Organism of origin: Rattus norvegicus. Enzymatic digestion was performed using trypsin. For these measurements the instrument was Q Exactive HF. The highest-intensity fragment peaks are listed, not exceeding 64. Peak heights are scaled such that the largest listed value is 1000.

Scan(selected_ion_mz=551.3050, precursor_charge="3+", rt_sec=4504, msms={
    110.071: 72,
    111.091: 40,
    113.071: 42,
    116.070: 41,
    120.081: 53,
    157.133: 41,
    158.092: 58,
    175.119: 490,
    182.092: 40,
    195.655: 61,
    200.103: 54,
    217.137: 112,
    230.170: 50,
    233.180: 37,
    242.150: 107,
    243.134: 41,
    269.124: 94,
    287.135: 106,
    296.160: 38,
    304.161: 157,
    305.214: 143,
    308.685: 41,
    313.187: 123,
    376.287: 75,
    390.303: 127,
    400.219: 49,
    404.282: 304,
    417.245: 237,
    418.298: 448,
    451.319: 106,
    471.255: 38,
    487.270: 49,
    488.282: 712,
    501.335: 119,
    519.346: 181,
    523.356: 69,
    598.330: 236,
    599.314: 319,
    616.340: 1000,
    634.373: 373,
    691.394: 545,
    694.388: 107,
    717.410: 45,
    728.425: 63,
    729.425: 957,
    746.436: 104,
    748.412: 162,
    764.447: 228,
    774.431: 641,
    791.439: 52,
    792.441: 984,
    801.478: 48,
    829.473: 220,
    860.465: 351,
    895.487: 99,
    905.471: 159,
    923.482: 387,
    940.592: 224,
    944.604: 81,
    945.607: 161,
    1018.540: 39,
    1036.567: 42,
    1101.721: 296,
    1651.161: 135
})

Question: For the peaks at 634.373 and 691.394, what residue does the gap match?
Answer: The distance between the peaks is 57.021, which fits the residue mass of glycine (G), 57.021.

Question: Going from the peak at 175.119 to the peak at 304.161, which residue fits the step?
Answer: The separation is 129.042, consistent with glutamate (E) at residue mass 129.043.

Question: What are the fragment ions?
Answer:
y(1): 175.119
y(2): 304.161
y(3): 417.245
y(4): 488.282
y(5): 616.340
y(6): 729.425
y(7): 860.465
y(9): 1018.540
b(1): 418.298
b(2): 519.346
b(3): 634.373
b(4): 691.394
b(5): 792.441
b(6): 923.482
b(7): 1036.567
y(1)-17: 158.092
y(2)-17: 287.135
y(3)-17: 400.219
y(4)-17: 471.255
y(5)-18: 598.330
y(5)-17: 599.314
b(2)-18: 501.335
b(5)-18: 774.431
b(6)-18: 905.471
a(1): 390.303
a(5): 764.447
a(6): 895.487
QA internal: 200.103
LQ internal: 242.150
IE internal: 243.134
LQA internal: 313.187
intact tag: 305.214

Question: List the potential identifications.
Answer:
  [TMTpro]-ITDGTMLQAIER 0.99

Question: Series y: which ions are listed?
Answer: y1, y2, y3, y4, y5, y6, y7 and y9.